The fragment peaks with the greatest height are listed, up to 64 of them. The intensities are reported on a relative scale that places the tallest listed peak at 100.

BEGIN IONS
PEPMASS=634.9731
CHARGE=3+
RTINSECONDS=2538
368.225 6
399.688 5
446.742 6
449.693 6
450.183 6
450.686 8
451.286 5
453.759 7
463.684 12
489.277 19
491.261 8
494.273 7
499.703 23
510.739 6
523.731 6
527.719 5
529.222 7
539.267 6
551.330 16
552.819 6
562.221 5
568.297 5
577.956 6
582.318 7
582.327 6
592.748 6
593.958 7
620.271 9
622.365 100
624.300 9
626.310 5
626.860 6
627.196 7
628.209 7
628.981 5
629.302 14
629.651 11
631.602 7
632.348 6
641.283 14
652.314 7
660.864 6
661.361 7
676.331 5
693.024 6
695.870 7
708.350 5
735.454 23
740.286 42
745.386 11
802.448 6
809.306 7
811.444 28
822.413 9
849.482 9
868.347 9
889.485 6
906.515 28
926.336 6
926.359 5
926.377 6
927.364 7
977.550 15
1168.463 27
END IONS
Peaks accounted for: 551.33 (y4), 622.37 (y5 +A), 735.45 (y6 +I), 368.23 (y6++), 849.48 (y7 +N), 906.52 (y8 +G), 453.76 (y8++), 977.55 (y9 +A), 489.28 (y9++), 582.32 (y10++ +W), 822.41 (y14++), 627.20 (b6), 740.29 (b7 +L), 926.36 (b8 +W), 463.68 (b8++), 527.72 (b10++ +AG), 1168.46 (b11 +N), 641.28 (b12++ +I), 889.49 (y8-NH3), 745.39 (y13-NH3++), 629.30 (precursor-NH3+++)
Matches:
  DSGHDDLWAGNIATFRK - 0.99
Modifications: none; Theoretical neutral mass: 1901.9020 Da; Mass error: -2.4 ppm; Cleavages seen: 9 of 16; From protein: Dihydromethanophenazine:CoB--CoM heterodisulfide reductase subunit D (NEF87_000687, A0ABY6HLL8); Organism: Candidatus Lokiarchaeum; Stretches of unproven order: D1-G3, H4-D6, T14-K17

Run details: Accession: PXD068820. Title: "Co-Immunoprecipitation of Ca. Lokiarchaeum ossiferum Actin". Organism(s): Candidatus Lokiarchaeum ossiferum. Recorded for this sample: material: formaldehyde-crosslinked cell lysate; treatment: anti-Lokiactin antibody pull-down; extract: immunoprecipitation, on-bead digest. Protein cleavage by trypsin. Mass spectrometer: timsTOF HT.